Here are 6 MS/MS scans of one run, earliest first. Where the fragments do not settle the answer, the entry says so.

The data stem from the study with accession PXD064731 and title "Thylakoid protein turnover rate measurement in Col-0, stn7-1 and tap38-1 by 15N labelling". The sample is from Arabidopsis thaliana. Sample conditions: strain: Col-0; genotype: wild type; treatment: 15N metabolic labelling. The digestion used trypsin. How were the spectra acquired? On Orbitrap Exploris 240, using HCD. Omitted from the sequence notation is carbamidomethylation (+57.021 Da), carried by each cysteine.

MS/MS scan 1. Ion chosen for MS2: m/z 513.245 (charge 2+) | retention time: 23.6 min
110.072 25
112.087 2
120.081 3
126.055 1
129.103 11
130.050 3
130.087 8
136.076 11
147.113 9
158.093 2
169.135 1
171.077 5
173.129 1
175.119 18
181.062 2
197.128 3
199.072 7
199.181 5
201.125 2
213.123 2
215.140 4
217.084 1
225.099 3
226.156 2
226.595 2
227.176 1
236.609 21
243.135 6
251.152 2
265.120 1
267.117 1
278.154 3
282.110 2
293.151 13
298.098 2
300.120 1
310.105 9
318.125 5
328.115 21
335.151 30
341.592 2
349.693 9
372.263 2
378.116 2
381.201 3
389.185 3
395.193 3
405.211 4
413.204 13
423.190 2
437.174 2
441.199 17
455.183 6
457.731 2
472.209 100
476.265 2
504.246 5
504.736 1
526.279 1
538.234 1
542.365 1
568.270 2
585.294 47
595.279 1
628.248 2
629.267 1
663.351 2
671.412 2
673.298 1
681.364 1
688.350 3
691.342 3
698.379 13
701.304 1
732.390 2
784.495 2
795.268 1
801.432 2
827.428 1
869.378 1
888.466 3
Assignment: E(-18.01)SELIHCR, 0.70; ES(-18.01)ELIHCR, 0.10; ESE(-18.01)LIHCR, 0.10
Protein match: Chlorophyll a-b binding protein 6, chloroplastic (LHCA1, Q01667)
Peak assignments, assuming the first:
175.119 y1
335.151 y2
472.209 y3
585.294 y4
293.151 y4 2+
698.379 y5
349.693 y5 2+
827.428 y6
457.731 y7 2+
199.072 b2
328.115 b3
441.199 b4
691.342 b6
158.093 y1-NH3
318.125 y2-NH3
455.183 y3-NH3
568.270 y4-NH3
405.211 y6-H2O 2+
181.062 b2-H2O
310.105 b3-H2O
423.190 b4-H2O
171.077 a2
300.120 a3
413.204 a4
663.351 a6
504.246 prec-H2O 2+
504.736 prec-NH3 2+
199.181 internal-LI-CO
215.140 internal-EL-CO
217.084 internal-SE
227.176 internal-LI
243.135 internal-EL
251.152 internal-IH
298.098 internal-HC
110.072 imm H
112.087 imm R-NH3

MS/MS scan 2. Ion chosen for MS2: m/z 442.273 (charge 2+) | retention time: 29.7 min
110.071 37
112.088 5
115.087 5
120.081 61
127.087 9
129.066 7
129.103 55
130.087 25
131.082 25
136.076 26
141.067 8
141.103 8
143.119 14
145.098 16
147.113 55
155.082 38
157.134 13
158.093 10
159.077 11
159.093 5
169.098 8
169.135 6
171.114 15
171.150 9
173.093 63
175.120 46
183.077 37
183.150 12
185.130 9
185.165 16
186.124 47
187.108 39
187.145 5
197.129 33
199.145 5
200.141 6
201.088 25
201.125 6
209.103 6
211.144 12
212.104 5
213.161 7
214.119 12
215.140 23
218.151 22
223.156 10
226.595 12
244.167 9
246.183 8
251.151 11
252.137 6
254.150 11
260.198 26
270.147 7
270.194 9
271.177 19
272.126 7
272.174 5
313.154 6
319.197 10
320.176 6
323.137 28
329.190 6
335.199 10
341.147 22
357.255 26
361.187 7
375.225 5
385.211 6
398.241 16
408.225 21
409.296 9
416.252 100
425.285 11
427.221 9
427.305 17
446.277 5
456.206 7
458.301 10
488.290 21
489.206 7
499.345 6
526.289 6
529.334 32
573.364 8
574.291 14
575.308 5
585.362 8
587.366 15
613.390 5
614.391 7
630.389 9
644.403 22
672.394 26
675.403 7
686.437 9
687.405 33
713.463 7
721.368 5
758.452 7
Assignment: APTKITPR, 0.30
Peak assignments:
175.120 y1
272.174 y2
614.391 y5
169.098 b2
270.147 b3
398.241 b4
158.093 y1-NH3
252.137 b3-H2O
141.103 a2
112.088 imm R-NH3

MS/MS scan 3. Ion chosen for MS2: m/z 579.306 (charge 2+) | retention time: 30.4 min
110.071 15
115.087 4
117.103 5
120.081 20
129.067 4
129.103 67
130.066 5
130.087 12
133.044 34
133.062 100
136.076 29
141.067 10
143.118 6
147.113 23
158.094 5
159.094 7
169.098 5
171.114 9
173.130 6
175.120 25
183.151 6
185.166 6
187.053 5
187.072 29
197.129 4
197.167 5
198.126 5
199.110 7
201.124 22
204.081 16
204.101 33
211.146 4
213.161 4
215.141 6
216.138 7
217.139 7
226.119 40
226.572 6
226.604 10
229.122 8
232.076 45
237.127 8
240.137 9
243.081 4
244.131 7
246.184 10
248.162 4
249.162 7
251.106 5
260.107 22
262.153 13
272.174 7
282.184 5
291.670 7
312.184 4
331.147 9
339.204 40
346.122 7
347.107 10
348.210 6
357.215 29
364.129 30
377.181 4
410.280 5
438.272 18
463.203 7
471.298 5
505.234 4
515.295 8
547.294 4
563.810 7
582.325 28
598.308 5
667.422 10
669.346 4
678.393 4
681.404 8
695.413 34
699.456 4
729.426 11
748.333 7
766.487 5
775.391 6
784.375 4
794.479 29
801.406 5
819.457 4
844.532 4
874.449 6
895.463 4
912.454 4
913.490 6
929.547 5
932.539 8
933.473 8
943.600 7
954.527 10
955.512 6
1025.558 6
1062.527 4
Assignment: KDLPQIVCAN, 0.99
Modified residues: only the fixed ones
Cleavages seen: 7 of 9
Residues whose order the peaks leave open: K1-D2, P4-Q5
Peak assignments:
133.062 y1
204.101 y2
364.129 y3
463.203 y4
801.406 y7
244.131 b2
357.215 b3
582.325 b5
291.670 b5 2+
695.413 b6
348.210 b6 2+
794.479 b7
954.527 b8
1025.558 b9
187.072 y2-NH3
346.122 y3-H2O
347.107 y3-NH3
784.375 y7-NH3
226.119 b2-H2O
339.204 b3-H2O
678.393 b6-NH3
216.138 a2
667.422 a6
766.487 a7
331.147 internal-VCA
438.272 internal-PQIV
598.308 internal-PQIVC
669.346 internal-PQIVCA
133.044 imm C(cam)

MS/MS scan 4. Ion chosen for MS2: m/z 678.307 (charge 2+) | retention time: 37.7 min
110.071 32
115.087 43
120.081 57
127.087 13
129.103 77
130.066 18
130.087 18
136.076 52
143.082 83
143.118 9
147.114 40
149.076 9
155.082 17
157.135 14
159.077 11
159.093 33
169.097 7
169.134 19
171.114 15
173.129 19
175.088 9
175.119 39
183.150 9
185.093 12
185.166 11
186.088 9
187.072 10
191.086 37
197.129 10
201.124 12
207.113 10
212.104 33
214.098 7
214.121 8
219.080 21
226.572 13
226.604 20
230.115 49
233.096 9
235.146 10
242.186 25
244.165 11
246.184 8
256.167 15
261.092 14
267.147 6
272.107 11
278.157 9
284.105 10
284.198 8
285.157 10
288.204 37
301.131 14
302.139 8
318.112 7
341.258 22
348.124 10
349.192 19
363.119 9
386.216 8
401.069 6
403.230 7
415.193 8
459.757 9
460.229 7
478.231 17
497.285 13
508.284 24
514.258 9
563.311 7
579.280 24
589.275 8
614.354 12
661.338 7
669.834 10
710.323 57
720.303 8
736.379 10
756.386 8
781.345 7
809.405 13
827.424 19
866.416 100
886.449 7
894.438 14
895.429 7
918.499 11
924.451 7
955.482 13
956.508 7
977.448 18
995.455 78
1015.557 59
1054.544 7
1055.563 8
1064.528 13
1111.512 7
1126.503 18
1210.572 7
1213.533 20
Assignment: AASMEGVMTEAMK, 0.99
Modified residues: none
Cleavages seen: 11 of 12
Residues whose order the peaks leave open: none
Peak assignments:
147.114 y1
278.157 y2
349.192 y3
478.231 y4
579.280 y5
710.323 y6
809.405 y7
866.416 y8
995.455 y9
1126.503 y10
1213.533 y11
143.082 b2
230.115 b3
129.103 y1-H2O
130.087 y1-NH3
460.229 y4-H2O
977.448 y9-H2O
212.104 b3-H2O
115.087 a2
318.112 internal-MEG
348.124 internal-SME

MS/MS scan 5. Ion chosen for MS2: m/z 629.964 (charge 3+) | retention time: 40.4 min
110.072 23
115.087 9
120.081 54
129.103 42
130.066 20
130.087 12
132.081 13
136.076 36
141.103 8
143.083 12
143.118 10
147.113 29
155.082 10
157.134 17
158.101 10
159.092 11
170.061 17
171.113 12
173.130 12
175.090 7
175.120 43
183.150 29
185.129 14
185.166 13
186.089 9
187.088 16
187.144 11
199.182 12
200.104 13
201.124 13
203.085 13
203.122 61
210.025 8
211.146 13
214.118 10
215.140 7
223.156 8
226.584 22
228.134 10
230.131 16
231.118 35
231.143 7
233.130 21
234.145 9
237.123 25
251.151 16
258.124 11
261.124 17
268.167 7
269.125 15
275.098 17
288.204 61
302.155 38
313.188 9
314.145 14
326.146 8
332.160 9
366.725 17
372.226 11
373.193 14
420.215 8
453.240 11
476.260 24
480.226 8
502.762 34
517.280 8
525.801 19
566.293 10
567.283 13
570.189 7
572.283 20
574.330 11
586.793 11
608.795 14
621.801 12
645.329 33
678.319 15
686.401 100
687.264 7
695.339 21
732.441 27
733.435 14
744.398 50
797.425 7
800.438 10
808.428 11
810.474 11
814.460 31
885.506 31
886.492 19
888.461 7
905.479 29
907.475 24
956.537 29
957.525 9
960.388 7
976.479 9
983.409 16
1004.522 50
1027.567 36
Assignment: SGGGMGGPGGPGNPLQFGQ(+0.98)SK, 0.85
Modified residues: deamidation on Q19
Cleavages seen: 7 of 20
Residues whose order the peaks leave open: S1-N13, G18-Q19
Peak assignments:
147.113 y1
234.145 y2
420.215 y4
567.283 y5
695.339 y6
808.428 y7
905.479 y8
453.240 y8 2+
983.409 b13
129.103 y1-H2O
130.087 y1-NH3
678.319 y6-NH3
888.461 y8-NH3
120.081 imm F

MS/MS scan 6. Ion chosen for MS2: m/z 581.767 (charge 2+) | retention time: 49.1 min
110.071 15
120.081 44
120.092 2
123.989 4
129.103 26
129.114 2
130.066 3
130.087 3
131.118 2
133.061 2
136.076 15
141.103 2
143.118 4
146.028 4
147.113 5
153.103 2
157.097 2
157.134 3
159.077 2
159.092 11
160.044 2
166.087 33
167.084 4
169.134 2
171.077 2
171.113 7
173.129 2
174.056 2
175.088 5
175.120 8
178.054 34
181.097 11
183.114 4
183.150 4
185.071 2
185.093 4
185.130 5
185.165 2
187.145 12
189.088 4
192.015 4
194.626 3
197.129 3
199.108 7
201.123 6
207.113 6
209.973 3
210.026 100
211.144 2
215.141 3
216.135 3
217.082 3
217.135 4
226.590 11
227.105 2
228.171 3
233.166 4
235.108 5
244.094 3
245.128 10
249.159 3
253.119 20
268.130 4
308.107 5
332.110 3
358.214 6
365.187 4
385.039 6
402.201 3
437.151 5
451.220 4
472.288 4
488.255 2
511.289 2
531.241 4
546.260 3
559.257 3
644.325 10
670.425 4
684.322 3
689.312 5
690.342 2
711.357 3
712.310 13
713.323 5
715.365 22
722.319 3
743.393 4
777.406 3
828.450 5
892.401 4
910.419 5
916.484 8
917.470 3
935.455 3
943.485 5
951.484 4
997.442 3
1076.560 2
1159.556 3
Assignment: not identified